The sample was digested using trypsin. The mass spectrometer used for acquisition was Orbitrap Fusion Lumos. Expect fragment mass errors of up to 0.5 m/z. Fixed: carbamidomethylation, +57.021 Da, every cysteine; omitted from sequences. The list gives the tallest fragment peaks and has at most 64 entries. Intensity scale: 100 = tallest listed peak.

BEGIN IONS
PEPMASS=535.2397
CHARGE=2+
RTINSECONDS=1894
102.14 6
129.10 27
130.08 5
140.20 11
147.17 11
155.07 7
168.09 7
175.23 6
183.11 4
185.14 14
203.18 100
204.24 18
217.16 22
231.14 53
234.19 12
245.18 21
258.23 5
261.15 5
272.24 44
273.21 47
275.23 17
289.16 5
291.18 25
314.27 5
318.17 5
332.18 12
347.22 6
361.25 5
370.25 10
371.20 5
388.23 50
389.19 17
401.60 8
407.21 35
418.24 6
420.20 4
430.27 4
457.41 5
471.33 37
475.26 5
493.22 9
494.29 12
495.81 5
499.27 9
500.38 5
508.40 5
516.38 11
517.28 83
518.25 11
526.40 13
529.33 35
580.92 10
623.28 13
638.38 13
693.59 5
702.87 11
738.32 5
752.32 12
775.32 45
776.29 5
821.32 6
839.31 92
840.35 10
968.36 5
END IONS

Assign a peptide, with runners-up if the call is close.
#1 TESEEM[Oxidation]LSK, probability 0.99

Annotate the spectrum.
147.17: y1+
234.19: y2+
347.22: y3+
494.29: y4+
623.28: y5+
752.32: y6+
839.31: y7+
420.20: y7++
968.36: y8+
231.14: b2+
318.17: b3+
129.10: y1-H2O+
217.16: y2-NH3+
821.32: y7-H2O+
203.18: a2+
526.40: precursor-H2O++
840.35: y7+ isotope

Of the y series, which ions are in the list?
y1, y2, y3, y4, y5, y6, y7 and y8.

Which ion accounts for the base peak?
The ion a2+ gives the peak at m/z 203.18; it corresponds to the first 2 residues (TE), charge 1+, minus CO.

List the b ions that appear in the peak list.
b2 and b3.

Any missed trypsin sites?
It has none.